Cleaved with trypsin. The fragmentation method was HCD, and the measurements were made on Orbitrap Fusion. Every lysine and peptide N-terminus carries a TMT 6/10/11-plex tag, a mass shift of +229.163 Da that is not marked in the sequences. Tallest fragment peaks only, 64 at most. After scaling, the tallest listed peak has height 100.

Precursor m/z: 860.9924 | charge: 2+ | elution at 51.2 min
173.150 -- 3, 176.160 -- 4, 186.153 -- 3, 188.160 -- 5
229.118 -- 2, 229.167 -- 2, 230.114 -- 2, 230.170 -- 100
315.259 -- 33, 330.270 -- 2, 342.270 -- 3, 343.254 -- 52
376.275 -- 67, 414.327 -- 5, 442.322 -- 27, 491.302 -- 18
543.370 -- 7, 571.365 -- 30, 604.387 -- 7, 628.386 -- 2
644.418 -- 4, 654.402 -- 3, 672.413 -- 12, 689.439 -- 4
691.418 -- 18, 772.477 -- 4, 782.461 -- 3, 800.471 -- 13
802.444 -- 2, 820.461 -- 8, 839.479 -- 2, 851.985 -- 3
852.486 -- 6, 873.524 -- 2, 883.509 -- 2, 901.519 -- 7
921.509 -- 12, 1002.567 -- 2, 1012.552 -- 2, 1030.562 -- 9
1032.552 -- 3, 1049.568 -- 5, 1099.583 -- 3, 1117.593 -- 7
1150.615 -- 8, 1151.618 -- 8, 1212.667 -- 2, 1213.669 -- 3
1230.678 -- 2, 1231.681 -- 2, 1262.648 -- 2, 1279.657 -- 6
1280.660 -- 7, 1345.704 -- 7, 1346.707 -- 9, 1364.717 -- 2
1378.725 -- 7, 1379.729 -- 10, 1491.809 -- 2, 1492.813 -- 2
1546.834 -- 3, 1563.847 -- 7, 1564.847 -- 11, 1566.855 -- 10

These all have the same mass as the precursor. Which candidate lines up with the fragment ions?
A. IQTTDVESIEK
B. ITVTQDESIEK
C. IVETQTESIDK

The answer is C. How many b and y ions does each candidate match? 4 for A, 7 for B and 20 for C.

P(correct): 99%
Peak identities:
229.118: internal VE
230.114: internal TQ
230.170: whole tag
315.259: a1
343.254: b1
376.275: y1
414.327: a2
442.322: b2
491.302: y2
543.370: a3
571.365: b3
604.387: y3
644.418: a4
654.402: b4-H2O
672.413: b4
691.418: y4
772.477: a5
782.461: b5-H2O
800.471: b5
802.444: y5-H2O
820.461: y5
851.985: precursor-H2O^2
873.524: a6
883.509: b6-H2O
901.519: b6
921.509: y6
1002.567: a7
1012.552: b7-H2O
1030.562: b7
1049.568: y7
1099.583: b8-H2O
1117.593: b8
1150.615: y8
1151.618: y8+i
1212.667: b9-H2O
1213.669: b9-H2O+i
1230.678: b9
1231.681: b9+i
1279.657: y9
1280.660: y9+i
1345.704: b10
1346.707: b10+i
1378.725: y10
1379.729: y10+i